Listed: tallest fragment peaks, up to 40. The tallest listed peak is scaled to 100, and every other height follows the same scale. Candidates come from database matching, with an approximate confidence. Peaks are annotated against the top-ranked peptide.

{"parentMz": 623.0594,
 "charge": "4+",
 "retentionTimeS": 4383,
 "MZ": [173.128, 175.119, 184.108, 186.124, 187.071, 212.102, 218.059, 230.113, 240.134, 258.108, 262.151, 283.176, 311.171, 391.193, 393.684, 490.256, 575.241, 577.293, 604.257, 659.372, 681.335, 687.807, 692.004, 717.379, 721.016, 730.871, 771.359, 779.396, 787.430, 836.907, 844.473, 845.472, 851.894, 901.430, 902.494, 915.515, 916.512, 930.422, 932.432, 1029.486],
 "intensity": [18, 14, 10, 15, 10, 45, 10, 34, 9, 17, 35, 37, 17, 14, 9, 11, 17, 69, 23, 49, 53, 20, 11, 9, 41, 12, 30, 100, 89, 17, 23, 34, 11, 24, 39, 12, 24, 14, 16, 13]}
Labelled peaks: y1 (175.119), int. GK (186.124), b3-H2O (212.102), b3 (230.113), y2 (262.151), b4-H2O (311.171), y3 (391.193), y5 (577.293), y12^2 (681.335), y19^3 (692.004), y20^3 (721.016), y13^2 (730.871), y14^2 (779.396), y7 (787.430), y15^2 (836.907), b17^2 (851.894), y16^2 (901.430), b10 (932.432), b11 (1029.486)
Suggested sequence: AGTVSSGKEDPVSSREDPISVESR
Reliability: 0.99
Formula: C101H169N31O42
Precursor mass error: +1.7 ppm
Explained intensity: 60%
Bonds covered: 13 of 23

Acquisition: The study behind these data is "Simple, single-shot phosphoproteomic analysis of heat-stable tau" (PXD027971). Species in the dataset: Macaca mulatta and Rattus norvegicus. The sample: material: dorsolateral prefrontal cortex; time: 25.3 years of age; age group: aged; extract: heat-stable fraction, total lysate (unenriched). Digestion was done with trypsin. Instrument = Q Exactive.